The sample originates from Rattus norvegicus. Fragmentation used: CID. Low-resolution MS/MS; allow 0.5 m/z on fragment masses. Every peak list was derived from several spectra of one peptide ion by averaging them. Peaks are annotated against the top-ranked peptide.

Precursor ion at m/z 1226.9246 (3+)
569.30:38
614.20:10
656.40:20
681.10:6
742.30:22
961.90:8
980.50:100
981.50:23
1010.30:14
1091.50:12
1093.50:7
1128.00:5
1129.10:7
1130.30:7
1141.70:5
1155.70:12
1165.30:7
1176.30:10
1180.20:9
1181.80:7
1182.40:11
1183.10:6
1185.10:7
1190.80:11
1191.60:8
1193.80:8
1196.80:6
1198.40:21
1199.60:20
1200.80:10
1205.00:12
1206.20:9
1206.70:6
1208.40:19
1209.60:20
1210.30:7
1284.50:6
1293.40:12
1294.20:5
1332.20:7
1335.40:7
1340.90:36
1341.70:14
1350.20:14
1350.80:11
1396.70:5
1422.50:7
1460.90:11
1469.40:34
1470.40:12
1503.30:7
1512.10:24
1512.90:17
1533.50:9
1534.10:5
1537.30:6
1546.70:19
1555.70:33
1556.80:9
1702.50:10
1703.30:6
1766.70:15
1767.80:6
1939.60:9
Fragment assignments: y5 = 569.30; b5 = 614.20; y6 = 656.40; b6 = 742.30; b18-H2O++ = 961.90; y10 = 980.50; y10 iso1 = 981.50; b9 = 1010.30; b21++ = 1091.50; y11 = 1093.50; y24++ = 1129.10; y25++ = 1193.80; b25-H2O++ = 1284.50; b11 or b25++ = 1293.40; y27++ = 1335.40; b26-H2O++ = 1340.90; b26++ = 1350.20; y14 = 1396.70; b12 = 1422.50; y30++ = 1469.40; b30-H2O++ = 1503.30; b30++ = 1512.10; y31++ = 1533.50; b31-H2O++ = 1546.70; b31++ = 1555.70; b34++ = 1702.50; b16 = 1766.70; b16 iso1 = 1767.80
Sequence: QC[Carbamidomethyl]EPVQPGNPWESGSLSSAAVTSESLPGGLSPPVEK
How sure: 0.90
Next best: -
Mods: carbamidomethylation on C2 | Molecular formula: C158H248N42O57S